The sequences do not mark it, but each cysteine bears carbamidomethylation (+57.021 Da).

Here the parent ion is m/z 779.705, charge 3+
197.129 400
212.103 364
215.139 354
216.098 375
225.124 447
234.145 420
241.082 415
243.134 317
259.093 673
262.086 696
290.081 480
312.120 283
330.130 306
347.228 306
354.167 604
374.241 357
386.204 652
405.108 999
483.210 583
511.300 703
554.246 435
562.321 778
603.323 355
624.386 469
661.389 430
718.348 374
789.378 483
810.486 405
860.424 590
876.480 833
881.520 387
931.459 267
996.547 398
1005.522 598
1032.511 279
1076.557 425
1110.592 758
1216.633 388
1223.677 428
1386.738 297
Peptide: CEDMSNLTYLNDASVLHNLK (confidence 0.99)
Explained intensity: 33%
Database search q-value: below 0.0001
From protein: Myosin heavy chain isoform J (Mhc, A0A1B1NJB2)
Precursor neutral mass: 2336.093 Da
Order taken from the database: C1-E2, M4-T8, S14-V15, N18-K20
Peak identities: [(374.241, "y3"), (511.300, "y4"), (624.386, "y5"), (810.486, "y7"), (881.520, "y8"), (996.547, "y9"), (1110.592, "y10"), (1223.677, "y11"), (1386.738, "y12"), (290.081, "b2"), (405.108, "b3"), (262.086, "a2")]

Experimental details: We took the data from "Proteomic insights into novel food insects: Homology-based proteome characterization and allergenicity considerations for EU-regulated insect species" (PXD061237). Sample conditions: material: dried whole insect powder. Proteolytic enzyme: trypsin. Acquired on Q Exactive HF.